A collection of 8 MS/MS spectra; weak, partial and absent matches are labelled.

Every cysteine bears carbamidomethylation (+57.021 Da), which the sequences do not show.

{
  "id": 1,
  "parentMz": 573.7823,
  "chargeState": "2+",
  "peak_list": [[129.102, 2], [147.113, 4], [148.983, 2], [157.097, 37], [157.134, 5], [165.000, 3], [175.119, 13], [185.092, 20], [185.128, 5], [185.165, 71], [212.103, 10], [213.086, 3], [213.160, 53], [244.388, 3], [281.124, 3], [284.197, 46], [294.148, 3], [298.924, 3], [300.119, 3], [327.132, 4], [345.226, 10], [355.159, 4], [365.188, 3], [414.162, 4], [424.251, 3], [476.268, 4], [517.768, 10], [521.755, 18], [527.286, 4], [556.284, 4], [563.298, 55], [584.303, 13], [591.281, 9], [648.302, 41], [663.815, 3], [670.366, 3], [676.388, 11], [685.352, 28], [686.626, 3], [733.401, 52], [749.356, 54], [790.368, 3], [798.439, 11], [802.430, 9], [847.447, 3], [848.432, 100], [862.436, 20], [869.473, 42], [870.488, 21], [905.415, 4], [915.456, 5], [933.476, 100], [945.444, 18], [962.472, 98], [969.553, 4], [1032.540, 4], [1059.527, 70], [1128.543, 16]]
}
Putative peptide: SPNN[Deamidated]GISMAVR
Assignment confidence: 98%
Runners-up: none in contention
Fragment ions:
848.432: y8
962.472: y9
1059.527: y10
563.298: y5
733.401: y7
157.097: a2
185.092: b2
521.755: y10-NH3++
945.444: y9-NH3
175.119: y1
676.388: y6
212.103: internal PN
345.226: y3
414.162: b4
476.268: y4
327.132: internal PNN[Deamidated]
281.124: b3-H2O

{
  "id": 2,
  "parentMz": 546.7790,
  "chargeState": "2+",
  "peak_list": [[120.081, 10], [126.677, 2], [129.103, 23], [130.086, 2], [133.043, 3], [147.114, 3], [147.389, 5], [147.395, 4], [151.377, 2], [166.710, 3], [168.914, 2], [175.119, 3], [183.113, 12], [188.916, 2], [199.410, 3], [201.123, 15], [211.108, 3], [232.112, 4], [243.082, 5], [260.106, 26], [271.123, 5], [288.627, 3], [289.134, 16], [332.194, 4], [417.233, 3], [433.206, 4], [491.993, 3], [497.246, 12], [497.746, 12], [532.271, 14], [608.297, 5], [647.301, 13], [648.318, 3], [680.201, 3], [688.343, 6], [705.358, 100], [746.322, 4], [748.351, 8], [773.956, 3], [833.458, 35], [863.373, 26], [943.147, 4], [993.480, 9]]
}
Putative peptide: VCKPFENAK
Assignment confidence: 99%
Runners-up: none in contention
Fragment ions:
705.358: y6
833.458: y7
260.106: b2
129.103: y1-H2O
289.134: internal CK
201.123: y2-NH3
497.746: y8++ isotope
497.246: y8++
120.081: immonium F
993.480: y8
688.343: y6-NH3
608.297: y5
232.112: a2
332.194: y3
417.233: y7++
147.114: y1
133.043: immonium C(cam)
130.086: y1-NH3

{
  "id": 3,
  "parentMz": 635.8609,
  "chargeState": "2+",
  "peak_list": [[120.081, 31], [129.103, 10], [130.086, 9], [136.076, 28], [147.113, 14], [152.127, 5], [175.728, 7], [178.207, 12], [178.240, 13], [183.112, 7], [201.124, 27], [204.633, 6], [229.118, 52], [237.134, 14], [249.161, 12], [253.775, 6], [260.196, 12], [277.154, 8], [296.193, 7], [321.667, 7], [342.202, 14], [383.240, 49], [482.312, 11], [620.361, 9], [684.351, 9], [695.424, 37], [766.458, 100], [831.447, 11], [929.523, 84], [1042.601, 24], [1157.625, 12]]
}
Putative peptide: LDLYANVVHVK
Assignment confidence: 99%
Runners-up: none in contention
Fragment ions:
766.458: y7
929.523: y8
229.118: b2
383.240: y3
695.424: y6
136.076: immonium Y
201.124: a2
1042.601: y9
237.134: internal VH
147.113: y1
342.202: b3
1157.625: y10
249.161: internal LY-CO
482.312: y4
129.103: y1-H2O
130.086: y1-NH3
277.154: internal LY

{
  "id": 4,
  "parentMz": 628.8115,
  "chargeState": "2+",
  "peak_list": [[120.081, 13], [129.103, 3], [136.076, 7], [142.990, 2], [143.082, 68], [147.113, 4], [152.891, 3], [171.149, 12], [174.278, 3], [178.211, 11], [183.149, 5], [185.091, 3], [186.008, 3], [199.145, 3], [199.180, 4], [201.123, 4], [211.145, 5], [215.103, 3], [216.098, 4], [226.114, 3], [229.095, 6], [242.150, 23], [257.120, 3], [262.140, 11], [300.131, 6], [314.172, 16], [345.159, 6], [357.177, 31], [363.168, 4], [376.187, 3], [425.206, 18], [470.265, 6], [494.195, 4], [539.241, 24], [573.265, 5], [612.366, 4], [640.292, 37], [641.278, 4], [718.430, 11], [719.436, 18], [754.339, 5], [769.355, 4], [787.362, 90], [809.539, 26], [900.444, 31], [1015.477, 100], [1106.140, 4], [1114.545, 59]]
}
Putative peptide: [Carbamyl]-VVDIFTNYDK
Assignment confidence: 85%
Runners-up: none in contention
Fragment ions:
1015.477: y8
787.362: y6
143.082: b1
1114.545: y9
640.292: y5
900.444: y7
357.177: b3
539.241: y4
242.150: b2
425.206: y3
120.081: immonium F
262.140: y2
136.076: immonium Y
470.265: b4
345.159: internal FTN-H2O
216.098: internal TN
147.113: y1
769.355: y6-H2O
363.168: internal FTN
129.103: y1-H2O
215.103: internal VD
376.187: internal DIF

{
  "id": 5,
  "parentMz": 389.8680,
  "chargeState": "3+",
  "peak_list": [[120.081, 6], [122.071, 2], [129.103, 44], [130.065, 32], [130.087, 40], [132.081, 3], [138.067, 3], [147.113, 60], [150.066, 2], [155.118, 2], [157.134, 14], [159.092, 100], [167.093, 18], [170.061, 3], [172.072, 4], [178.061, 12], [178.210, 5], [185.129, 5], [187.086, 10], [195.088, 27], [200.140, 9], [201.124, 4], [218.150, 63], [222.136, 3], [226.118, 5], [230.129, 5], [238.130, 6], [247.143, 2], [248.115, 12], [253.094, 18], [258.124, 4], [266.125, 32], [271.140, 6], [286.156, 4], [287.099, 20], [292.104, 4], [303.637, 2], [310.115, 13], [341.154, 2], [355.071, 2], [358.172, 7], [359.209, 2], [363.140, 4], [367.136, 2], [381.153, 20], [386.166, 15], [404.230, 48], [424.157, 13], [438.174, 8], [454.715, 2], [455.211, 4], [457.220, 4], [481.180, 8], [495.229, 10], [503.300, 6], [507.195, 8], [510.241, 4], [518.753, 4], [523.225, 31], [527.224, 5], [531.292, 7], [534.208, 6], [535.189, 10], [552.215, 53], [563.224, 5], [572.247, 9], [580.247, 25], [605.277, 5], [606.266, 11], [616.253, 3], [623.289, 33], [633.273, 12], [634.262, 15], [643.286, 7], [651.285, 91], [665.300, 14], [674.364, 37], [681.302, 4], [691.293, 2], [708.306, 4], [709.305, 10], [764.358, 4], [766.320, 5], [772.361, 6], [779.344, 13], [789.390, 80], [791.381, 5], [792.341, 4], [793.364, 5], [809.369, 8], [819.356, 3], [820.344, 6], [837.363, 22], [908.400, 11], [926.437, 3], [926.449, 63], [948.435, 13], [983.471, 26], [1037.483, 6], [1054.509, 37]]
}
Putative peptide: IAGHDGNVWAK
Assignment confidence: 99%
Runners-up: none in contention
Fragment ions:
159.092: immonium W
789.390: y7
926.449: y8
218.150: y2
147.113: y1
404.230: y3
129.103: y1-H2O
130.087: y1-NH3
1054.509: y10
674.364: y6
266.125: internal AGH
195.088: internal GH
983.471: y9
381.153: internal AGHD
287.099: internal DGN
253.094: internal HD
167.093: internal GH-CO
386.166: internal DGNV
157.134: a2
665.300: b7
424.157: internal HDGN
310.115: internal GHD
200.140: y2-H2O
772.361: y7-NH3
271.140: internal GNV
1037.483: y10-NH3
503.300: y4
230.129: internal WA-CO
185.129: b2
286.156: internal VW
518.753: y10-H2O++
258.124: internal WA
455.211: y8-NH3++
172.072: internal GN
457.220: internal GNVW
201.124: y2-NH3
367.136: internal GHDG

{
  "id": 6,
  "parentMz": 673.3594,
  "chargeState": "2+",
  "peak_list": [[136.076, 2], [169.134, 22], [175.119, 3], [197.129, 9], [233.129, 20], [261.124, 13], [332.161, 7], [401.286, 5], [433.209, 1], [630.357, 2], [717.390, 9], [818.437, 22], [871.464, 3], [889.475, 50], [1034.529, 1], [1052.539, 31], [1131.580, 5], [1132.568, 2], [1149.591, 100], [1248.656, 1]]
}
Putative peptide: PVPYATSNDLIR
Assignment confidence: 99%
Runners-up: none in contention
Fragment ions:
1149.591: y10
889.475: y8
1052.539: y9
818.437: y7
169.134: a2
233.129: internal PY-CO
261.124: internal PY
717.390: y6
197.129: b2
332.161: internal PYA
1131.580: y10-H2O
401.286: y3
175.119: y1
871.464: y8-H2O
630.357: y5
136.076: immonium Y
1132.568: y10-NH3
1248.656: y11
433.209: internal PYAT
1034.529: y9-H2O

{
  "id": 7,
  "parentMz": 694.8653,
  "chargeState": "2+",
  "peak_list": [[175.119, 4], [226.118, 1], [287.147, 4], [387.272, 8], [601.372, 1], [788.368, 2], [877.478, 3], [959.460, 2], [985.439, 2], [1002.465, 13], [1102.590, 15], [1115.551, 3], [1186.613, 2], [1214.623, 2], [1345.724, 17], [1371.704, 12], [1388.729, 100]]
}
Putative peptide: [Carbamyl]-SRPQFEVDLVR
Assignment confidence: 80%
Runners-up: none in contention
Fragment ions:
1388.729: prec
1102.590: y9
1002.465: b8
387.272: y3
175.119: y1
287.147: b2
1115.551: b9
877.478: y7
1214.623: b10
788.368: b6
985.439: b8-NH3
601.372: y5

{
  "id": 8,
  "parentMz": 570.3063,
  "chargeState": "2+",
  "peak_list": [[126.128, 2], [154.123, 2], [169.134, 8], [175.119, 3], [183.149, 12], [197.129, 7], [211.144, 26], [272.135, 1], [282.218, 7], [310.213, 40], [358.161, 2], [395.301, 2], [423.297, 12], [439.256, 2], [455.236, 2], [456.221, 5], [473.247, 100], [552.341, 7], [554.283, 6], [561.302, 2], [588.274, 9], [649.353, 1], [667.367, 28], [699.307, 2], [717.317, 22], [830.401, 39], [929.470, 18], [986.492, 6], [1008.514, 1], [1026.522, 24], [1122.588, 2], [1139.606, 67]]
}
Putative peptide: PVLDELPSNR
Assignment confidence: 50%
Runners-up: none in contention
Fragment ions:
473.247: y4
1139.606: prec
310.213: b3
830.401: y7
667.367: b6
211.144: internal LP
183.149: internal LP-CO
169.134: a2
197.129: b2
282.218: a3
554.283: b5
456.221: y4-NH3
175.119: y1
561.302: prec-H2O++
455.236: y4-H2O
358.161: internal LDE
649.353: b6-H2O
272.135: y2-NH3

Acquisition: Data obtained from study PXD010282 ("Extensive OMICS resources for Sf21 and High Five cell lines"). The study covers Spodoptera frugiperda and Trichoplusia ni. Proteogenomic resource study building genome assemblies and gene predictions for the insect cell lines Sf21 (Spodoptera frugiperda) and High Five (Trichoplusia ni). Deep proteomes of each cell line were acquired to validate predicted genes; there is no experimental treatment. Protein cleavage by trypsin. Fragments with a clear isotope pattern were recalculated as singly charged ions.